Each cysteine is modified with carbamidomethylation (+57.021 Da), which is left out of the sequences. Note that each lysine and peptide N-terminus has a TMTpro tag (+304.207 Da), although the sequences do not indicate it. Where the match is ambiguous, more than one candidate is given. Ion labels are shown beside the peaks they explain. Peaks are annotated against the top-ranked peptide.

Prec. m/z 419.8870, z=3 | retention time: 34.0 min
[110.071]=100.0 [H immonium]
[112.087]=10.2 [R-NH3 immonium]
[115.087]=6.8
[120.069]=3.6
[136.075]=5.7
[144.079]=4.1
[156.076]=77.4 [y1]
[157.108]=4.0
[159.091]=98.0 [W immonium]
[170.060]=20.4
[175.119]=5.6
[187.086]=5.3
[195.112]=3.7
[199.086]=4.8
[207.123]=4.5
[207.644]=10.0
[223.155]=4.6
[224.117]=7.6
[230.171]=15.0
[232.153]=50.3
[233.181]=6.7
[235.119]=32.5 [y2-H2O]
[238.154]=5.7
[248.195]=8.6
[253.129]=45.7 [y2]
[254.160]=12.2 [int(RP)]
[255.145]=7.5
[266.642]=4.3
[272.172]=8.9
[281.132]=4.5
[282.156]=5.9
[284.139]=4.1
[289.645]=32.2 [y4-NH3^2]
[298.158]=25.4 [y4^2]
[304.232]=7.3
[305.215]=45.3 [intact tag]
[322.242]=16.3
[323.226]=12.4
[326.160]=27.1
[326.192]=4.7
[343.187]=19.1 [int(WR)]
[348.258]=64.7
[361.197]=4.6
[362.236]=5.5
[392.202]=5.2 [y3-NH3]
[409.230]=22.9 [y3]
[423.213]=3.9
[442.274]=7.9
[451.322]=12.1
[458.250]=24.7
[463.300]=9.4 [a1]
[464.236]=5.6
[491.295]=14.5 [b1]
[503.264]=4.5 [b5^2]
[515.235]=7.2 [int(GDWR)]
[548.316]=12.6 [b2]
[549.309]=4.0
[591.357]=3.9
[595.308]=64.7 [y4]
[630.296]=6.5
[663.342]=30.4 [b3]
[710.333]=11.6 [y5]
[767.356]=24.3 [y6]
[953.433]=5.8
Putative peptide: WGDWRPH, very high
Modifications: only the fixed ones; Precursor mass error: +1.3 ppm; Bond coverage: 6 of 6; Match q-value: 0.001

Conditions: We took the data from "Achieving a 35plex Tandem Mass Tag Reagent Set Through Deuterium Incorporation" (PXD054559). Origin (species): Homo sapiens. The sample: material: cells. The digestion used trypsin. Fragmented by HCD.